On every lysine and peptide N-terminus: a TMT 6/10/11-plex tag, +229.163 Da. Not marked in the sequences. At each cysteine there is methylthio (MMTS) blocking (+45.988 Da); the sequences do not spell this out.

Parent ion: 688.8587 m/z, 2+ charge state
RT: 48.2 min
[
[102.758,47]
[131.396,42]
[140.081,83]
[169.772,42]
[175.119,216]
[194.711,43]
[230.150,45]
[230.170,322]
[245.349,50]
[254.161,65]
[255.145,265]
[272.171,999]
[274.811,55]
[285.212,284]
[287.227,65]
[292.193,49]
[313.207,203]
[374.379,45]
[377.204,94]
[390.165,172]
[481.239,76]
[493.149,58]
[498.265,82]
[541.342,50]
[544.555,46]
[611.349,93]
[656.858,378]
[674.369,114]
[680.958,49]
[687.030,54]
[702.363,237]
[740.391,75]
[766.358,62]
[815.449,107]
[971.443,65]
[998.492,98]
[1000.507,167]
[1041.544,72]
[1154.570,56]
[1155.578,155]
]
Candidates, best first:
#1 M(ox)PYEIPEPR (confidence 99%)
Chemical formula: C59[13C]4H98N13[15N]O18S
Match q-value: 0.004
Protein: Titin (O97754)
Protein positions: 761-769
Organism: Oryctolagus cuniculus
Precursor neutral mass: 1375.703 Da
Order not shown by the fragments: P2-Y3, P6-E7
Annotated peaks: 272.171 = y2, 656.858 = precursor-64^2, 230.170 = whole tag, 255.145 = y2-17, 702.363 = b4-64, 175.119 = y1, 390.165 = PYE internal, 1000.507 = y8, 815.449 = b5-64, 377.204 = b1, 611.349 = y5, 498.265 = y4, 481.239 = y4-17, 740.391 = y6, 1041.544 = b7-64, 254.161 = y2-18, 766.358 = b4

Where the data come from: Sampled organism(s): Oryctolagus cuniculus. Experimental condition: strain: New Zealand White; material: left ventricular myocardium; tmt channels: daunorubicin-treated and saline control, 3 animals each. Cleaved with trypsin. Note that the data were acquired on Q Exactive with HCD fragmentation.